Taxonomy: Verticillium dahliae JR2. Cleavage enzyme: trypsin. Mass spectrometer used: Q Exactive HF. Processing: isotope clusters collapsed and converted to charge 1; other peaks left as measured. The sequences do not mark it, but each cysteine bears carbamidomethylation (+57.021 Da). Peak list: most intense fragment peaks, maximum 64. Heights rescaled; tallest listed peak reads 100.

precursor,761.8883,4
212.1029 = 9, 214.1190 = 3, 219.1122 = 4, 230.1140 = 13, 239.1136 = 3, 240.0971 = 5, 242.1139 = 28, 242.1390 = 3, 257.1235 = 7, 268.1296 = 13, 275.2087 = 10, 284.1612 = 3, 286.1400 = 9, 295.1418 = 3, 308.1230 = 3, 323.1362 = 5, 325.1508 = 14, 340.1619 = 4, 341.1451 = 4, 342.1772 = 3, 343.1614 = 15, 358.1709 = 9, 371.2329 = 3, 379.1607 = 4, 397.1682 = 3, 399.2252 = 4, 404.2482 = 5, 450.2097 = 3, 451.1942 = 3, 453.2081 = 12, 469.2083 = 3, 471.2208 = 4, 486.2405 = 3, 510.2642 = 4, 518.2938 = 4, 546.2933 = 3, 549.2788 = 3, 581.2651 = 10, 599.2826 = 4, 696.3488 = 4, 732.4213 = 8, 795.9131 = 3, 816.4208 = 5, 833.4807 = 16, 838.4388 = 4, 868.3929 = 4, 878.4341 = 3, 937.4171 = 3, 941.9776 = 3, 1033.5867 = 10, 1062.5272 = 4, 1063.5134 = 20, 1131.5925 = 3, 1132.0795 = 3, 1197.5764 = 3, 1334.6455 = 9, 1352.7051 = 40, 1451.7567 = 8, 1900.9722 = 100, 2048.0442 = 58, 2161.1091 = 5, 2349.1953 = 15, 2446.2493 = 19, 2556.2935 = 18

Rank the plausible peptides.
(ac)-AQTQQPSTIFPQSHVGFDSITSQIEKK
Confidence: 0.99
Other possibilities: none close

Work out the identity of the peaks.
m/z 212.1029: internal-QT-H2O
m/z 214.1190: a2
m/z 230.1140: internal-QT
m/z 242.1139: b2
m/z 257.1235: internal-QQ
m/z 268.1296: internal-PST-H2O
m/z 275.2087: y2
m/z 286.1400: internal-PST
m/z 325.1508: b3-H2O
m/z 340.1619: internal-QTQ-H2O
m/z 343.1614: b3
m/z 358.1709: internal-QTQ
m/z 399.2252: internal-PSTI
m/z 404.2482: y3
m/z 450.2097: internal-PQSH
m/z 453.2081: b4-H2O
m/z 471.2208: b4
m/z 546.2933: internal-PSTIF
m/z 549.2788: internal-PQSHV
m/z 581.2651: b5-H2O
m/z 599.2826: b5
m/z 732.4213: y6
m/z 833.4807: y7
m/z 838.4388: y15++
m/z 941.9776: y17-H2O++
m/z 1033.5867: y9
m/z 1131.5925: y20++
m/z 1352.7051: y12
m/z 1451.7567: y13
m/z 1900.9722: y17
m/z 2048.0442: y18
m/z 2161.1091: y19
m/z 2349.1953: y21
m/z 2446.2493: y22
m/z 2556.2935: y23-H2O

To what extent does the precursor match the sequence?
That is an error of -0.3 ppm, since the calculated m/z is 761.8885.